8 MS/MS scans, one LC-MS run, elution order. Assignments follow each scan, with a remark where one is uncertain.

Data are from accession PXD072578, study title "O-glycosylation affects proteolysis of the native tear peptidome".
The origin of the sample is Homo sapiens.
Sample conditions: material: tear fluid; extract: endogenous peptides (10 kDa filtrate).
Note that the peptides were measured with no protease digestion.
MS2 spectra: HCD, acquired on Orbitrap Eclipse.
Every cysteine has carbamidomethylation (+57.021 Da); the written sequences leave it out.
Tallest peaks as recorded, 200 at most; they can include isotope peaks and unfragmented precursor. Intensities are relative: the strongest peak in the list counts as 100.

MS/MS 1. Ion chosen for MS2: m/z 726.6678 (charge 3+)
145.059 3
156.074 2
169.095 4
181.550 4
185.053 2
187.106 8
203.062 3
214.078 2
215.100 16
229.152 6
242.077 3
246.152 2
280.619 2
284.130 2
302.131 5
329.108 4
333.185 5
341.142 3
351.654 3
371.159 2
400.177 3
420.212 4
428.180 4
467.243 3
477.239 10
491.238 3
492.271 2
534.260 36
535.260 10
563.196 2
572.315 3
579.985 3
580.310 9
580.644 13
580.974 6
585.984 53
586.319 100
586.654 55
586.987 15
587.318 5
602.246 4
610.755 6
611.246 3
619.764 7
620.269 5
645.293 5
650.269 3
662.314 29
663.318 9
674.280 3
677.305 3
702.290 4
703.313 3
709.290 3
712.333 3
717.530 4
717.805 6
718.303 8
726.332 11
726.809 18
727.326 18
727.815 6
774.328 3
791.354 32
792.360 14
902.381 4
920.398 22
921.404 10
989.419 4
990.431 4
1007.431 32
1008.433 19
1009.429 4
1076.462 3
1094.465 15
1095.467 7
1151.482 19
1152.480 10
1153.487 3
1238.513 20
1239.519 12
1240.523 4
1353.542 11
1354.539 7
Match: none found

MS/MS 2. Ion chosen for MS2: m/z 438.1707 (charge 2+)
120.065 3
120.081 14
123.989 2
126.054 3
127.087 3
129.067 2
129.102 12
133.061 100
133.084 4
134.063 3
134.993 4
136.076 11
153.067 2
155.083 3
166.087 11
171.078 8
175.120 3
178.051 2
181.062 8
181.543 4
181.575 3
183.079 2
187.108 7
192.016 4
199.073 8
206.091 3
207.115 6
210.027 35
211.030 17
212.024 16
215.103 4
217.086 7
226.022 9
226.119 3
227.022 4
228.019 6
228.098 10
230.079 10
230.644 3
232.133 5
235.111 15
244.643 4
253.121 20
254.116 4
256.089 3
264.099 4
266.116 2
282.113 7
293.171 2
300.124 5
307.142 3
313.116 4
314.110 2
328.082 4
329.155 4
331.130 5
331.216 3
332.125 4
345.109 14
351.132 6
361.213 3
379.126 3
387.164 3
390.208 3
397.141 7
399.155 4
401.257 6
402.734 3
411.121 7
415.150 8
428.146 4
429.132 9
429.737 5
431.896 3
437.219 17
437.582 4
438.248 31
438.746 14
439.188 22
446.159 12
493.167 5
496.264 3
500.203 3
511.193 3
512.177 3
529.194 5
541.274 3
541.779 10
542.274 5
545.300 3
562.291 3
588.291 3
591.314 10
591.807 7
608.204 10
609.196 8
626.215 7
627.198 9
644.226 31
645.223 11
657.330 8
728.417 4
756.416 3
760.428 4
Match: [Gln->pyro-Glu]-QSTDNDVN
Assignment confidence: 95%
Precursor error: -4.1 ppm; Share of listed intensity explained: 32%; Bond coverage: 6 of 7; Order taken from the database: Q1-S2
Fragment matches: y1 = 133.061, y1 M+1 = 134.063, a2 = 171.078, b2-H2O = 181.062, b2 = 199.073, y2-NH3 = 215.103, y2 = 232.133, b3-H2O = 282.113, b3 = 300.124, int. TDN-H2O = 313.116, int. TDN = 331.130, int. DND = 345.109, b4-H2O = 397.141, b4 = 415.150, int. TDND = 446.159, b5-H2O = 511.193, b5-NH3 = 512.177, b5 = 529.194, b6-H2O = 626.215, b6-NH3 = 627.198, b6 = 644.226

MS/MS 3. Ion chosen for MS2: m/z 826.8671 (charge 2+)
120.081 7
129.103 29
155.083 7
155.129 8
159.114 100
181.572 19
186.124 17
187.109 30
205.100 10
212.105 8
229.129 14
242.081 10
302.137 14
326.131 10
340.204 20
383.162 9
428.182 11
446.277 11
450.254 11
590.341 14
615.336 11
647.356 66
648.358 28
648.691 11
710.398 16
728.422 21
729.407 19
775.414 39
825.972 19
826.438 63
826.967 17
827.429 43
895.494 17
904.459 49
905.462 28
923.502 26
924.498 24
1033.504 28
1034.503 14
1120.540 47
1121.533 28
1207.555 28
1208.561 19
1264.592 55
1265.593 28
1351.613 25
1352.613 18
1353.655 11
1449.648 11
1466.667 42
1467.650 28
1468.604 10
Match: SVDSGSSEEQGGSSRAL
Assignment confidence: 99%
Precursor error: -5.4 ppm; Share of listed intensity explained: 57%; Bond coverage: 11 of 16; Order taken from the database: S1-V2, G12-S13, S14-L17
Fragment matches: a2 = 159.114, b2 = 187.109, b3 = 302.137, b5-H2O = 428.182, y4 = 446.277, y6 = 590.341, y7 = 647.356, y7 M+1 = 648.358, y8 = 775.414, y9 = 904.459, y9 M+1 = 905.462, y10 = 1033.504, y10 M+1 = 1034.503, y11 = 1120.540, y12 = 1207.555, y12 M+1 = 1208.561, y13 = 1264.592, y13 M+1 = 1265.593, y14 = 1351.613, y14 M+1 = 1352.613, y15-NH3 = 1449.648, y15 = 1466.667

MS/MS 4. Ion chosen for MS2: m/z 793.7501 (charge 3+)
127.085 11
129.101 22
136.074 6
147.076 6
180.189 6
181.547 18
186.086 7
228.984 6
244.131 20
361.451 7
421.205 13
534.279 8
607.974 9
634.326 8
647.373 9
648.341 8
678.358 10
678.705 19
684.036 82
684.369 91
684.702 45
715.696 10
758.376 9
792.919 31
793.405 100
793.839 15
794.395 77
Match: none found

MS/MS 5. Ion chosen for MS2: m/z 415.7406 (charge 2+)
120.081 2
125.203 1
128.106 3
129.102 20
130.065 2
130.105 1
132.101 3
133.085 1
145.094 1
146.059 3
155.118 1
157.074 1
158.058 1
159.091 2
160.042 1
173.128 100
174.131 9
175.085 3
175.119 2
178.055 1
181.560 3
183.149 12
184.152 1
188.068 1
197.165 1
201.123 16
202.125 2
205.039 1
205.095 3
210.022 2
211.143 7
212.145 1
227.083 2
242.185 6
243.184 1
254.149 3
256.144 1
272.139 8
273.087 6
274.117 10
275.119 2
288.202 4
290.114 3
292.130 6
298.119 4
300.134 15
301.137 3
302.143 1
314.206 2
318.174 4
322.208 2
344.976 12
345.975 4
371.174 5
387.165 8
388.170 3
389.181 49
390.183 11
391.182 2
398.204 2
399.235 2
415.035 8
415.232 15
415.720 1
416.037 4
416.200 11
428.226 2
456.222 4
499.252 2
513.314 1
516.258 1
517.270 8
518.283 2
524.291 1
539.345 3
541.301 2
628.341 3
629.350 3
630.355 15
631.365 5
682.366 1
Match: no peptide assigned

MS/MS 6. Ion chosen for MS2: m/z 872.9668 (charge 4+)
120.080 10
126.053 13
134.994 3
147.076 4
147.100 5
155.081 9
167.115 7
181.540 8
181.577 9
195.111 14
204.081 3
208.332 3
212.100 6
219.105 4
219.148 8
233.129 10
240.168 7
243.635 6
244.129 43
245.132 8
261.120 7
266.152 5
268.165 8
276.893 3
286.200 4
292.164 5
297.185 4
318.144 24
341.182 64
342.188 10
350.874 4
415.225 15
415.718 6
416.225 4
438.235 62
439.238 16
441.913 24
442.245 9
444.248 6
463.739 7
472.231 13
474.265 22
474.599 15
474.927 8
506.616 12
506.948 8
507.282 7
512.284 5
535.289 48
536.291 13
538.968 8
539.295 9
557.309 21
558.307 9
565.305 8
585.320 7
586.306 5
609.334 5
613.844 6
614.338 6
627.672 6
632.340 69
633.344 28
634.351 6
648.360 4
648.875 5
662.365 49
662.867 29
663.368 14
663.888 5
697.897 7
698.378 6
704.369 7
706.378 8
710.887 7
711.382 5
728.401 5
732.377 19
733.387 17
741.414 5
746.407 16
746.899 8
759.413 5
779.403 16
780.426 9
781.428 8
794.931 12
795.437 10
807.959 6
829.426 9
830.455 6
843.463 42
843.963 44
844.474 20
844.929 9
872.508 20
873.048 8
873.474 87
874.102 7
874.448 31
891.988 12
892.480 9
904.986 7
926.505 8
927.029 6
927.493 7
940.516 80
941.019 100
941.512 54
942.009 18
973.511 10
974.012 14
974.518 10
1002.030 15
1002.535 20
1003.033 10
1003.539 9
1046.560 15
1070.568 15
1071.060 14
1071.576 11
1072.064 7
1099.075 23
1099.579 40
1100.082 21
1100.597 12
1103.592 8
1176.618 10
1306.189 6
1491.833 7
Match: unassigned

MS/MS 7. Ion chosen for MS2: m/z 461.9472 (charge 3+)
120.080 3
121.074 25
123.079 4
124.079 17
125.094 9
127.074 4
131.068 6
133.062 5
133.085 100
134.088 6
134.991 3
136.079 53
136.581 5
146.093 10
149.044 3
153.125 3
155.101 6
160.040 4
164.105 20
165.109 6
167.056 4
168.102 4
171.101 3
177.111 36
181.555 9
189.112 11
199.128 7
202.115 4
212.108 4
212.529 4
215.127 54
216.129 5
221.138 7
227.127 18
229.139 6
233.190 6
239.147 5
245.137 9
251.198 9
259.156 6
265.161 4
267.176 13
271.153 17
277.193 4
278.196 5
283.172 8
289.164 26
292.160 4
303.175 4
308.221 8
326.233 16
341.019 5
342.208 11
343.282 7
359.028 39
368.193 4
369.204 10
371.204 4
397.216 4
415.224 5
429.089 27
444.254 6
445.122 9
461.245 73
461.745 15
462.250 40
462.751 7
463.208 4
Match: not identified

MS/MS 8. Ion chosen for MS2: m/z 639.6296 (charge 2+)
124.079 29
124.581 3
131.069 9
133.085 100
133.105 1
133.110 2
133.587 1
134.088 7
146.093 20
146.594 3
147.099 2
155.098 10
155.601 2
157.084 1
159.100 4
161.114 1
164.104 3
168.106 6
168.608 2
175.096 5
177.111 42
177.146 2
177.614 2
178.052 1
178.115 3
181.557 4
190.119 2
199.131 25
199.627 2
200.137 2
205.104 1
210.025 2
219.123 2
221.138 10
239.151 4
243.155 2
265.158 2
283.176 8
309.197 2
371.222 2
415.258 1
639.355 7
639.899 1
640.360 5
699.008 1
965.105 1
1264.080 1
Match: unknown